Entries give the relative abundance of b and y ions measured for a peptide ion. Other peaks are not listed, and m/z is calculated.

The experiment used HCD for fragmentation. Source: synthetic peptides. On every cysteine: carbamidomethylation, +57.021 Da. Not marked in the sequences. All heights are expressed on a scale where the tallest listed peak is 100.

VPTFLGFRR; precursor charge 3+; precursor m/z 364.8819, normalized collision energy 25
175.119	4	y1+
197.128	2	b2+
239.648	1	y3++
268.159	1	y4++
324.701	2	y5++
331.220	1	y2+
398.235	18	y6++
448.759	66	y7++
478.288	1	y3+
497.285	100	y8++
535.310	2	y4+
648.394	2	y5+
795.462	1	y6+
896.510	1	y7+

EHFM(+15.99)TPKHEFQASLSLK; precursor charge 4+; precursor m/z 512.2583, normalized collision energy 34
147.113	100	y1+
260.197	35	y2+
267.109	42	b2+
347.229	56	y3+
414.177	17	b3+
434.197	19	b10+++
460.313	27	y4+
547.345	81	y5+
577.258	26	b9++
580.309	14	y10++
618.382	85	y6+
644.356	7	y11++
650.793	12	b10++
714.822	9	b11++
746.441	21	y7+
887.408	10	b7+

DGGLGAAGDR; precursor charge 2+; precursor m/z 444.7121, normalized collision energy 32
173.056	14	b2+
175.119	14	y1+
230.077	43	b3+
245.124	1	y5++
290.146	1	y2+
330.177	1	y7++
343.161	2	b4+
347.167	8	y3+
400.183	1	b5+
418.204	18	y4+
471.220	1	b6+
489.242	15	y5+
546.263	100	y6+
659.347	7	y7+
716.369	5	y8+
773.390	1	y9+

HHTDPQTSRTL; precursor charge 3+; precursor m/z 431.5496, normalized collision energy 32
132.102	2	y1+
138.066	2	b2++
188.590	2	b3++
233.150	2	y2+
246.104	33	b4++
275.125	47	b2+
289.169	2	y5++
294.630	4	b5++
358.659	2	b6++
376.173	6	b3+
389.251	5	y3+
401.725	12	y7++
476.283	32	y4+
491.200	94	b4+
577.330	100	y5+
588.253	6	b5+
705.389	18	y6+
716.311	4	b6+
802.442	6	y7+